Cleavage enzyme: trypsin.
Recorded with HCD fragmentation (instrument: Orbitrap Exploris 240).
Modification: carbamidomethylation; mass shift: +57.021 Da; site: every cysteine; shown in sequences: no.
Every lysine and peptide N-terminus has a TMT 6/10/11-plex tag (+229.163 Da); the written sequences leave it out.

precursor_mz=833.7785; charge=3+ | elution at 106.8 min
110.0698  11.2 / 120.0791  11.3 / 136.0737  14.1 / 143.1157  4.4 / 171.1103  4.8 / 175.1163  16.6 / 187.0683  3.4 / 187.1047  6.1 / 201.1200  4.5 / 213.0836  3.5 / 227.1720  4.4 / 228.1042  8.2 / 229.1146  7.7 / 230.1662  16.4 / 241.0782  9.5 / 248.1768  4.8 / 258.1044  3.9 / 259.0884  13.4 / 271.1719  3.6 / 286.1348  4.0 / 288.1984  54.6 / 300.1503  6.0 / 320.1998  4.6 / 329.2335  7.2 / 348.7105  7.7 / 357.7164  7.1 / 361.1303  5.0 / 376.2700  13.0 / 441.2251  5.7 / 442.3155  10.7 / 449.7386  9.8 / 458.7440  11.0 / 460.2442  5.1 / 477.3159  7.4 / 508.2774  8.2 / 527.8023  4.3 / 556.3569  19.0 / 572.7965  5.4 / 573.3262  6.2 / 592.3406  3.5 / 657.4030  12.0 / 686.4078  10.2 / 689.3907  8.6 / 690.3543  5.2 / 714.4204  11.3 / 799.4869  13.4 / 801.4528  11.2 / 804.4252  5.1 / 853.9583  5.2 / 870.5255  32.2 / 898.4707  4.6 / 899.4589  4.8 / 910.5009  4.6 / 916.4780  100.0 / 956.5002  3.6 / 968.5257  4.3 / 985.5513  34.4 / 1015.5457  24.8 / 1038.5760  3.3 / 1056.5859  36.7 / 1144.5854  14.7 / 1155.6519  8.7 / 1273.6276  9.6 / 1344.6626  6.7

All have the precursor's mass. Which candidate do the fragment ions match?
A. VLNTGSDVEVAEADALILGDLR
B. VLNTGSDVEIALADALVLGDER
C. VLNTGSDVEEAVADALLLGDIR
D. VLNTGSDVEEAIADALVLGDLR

C, namely VLNTGSDVEEAVADALLLGDIR. b and y ions matched: 16 for A, 9 for B, 19 for C and 15 for D.

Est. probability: 99%
Marked peaks:
* 143.12 = internal AV-CO
* 171.11 = internal AV
* 175.12 = y1+
* 187.07 = internal AD
* 201.12 = internal VE-CO
* 227.17 = internal LL
* 229.11 = internal VE
* 230.17 = intact tag
* 241.08 = internal EE-H2O
* 258.10 = internal ADA
* 259.09 = internal EE
* 271.17 = y2-NH3+
* 286.13 = internal VAD
* 288.20 = y2+
* 300.15 = internal EAV
* 329.23 = b1+
* 361.13 = internal TGSD
* 442.32 = b2+
* 460.24 = y4+
* 556.36 = b3+
* 573.33 = y5+
* 657.40 = b4+
* 686.41 = y6+
* 714.42 = b5+
* 799.49 = y7+
* 801.45 = b6+
* 870.53 = y8+
* 898.47 = b7-H2O+
* 899.46 = b7-NH3+
* 916.48 = b7+
* 968.53 = y9-NH3+
* 985.55 = y9+
* 1015.55 = b8+
* 1038.58 = y10-H2O+
* 1056.59 = y10+
* 1144.59 = b9+
* 1155.65 = y11+
* 1273.63 = b10+
* 1344.66 = b11+